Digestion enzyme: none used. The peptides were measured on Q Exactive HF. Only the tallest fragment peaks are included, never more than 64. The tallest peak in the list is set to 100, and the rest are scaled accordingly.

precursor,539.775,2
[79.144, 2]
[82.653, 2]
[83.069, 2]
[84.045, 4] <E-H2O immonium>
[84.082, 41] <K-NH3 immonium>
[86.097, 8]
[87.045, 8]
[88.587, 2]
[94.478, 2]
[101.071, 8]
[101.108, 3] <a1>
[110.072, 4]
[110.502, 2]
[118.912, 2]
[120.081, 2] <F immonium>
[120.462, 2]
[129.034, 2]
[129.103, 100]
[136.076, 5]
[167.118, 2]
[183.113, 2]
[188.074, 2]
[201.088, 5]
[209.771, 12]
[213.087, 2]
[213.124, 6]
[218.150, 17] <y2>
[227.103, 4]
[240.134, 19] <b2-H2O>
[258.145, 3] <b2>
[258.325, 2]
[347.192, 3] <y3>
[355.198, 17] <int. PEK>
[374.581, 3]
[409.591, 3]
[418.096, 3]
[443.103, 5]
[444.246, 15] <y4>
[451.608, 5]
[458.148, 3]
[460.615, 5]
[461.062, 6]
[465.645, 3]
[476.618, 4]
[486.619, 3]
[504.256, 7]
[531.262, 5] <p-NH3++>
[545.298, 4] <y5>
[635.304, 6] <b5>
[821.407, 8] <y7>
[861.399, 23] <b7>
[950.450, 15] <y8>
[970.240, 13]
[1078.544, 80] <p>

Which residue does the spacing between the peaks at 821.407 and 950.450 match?
Delta = 129.043; match: glutamate (E) (residue mass 129.043).

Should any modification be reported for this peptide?
No, nothing to report.

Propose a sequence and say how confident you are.
1. KEFETPEKA (prob. 99%)

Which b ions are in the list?
b2, b5 and b7.

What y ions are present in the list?
y2, y3, y4, y5, y7 and y8.

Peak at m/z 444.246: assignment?
What appears at m/z 444.246 is y4, namely the last 4 residues (PEKA), charge 1+.

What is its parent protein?
Nucleolar protein 58 (NOP58, Q9Y2X3), residues 30 to 38.